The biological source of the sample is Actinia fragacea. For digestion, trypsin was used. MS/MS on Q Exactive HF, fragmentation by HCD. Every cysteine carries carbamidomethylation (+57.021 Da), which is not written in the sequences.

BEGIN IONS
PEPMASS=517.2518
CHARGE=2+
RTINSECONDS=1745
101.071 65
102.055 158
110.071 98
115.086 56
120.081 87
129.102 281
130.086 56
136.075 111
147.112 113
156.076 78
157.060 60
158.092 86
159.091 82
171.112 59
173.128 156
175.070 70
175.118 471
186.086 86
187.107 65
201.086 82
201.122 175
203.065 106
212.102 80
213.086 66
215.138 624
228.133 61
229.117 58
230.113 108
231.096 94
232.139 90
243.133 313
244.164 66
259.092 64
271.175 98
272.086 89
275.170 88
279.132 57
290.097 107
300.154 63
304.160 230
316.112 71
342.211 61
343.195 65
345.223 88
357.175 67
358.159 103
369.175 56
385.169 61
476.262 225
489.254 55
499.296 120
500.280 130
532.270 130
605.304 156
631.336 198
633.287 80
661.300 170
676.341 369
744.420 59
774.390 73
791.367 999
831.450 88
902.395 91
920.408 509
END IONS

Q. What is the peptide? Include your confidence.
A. IEDAEMLGR (near certain, 99%)

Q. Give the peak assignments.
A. y1 = 175.118 | y2 = 232.139 | y3 = 345.223 | y4 = 476.262 | y5 = 605.304 | y6 = 676.341 | y7 = 791.367 | y8 = 920.408 | b2 = 243.133 | b3 = 358.159 | y1-NH3 = 158.092 | y8-H2O = 902.395 | a2 = 215.138 | LG internal = 171.112 | AE internal = 201.086 | EDA internal = 316.112 | imm E = 102.055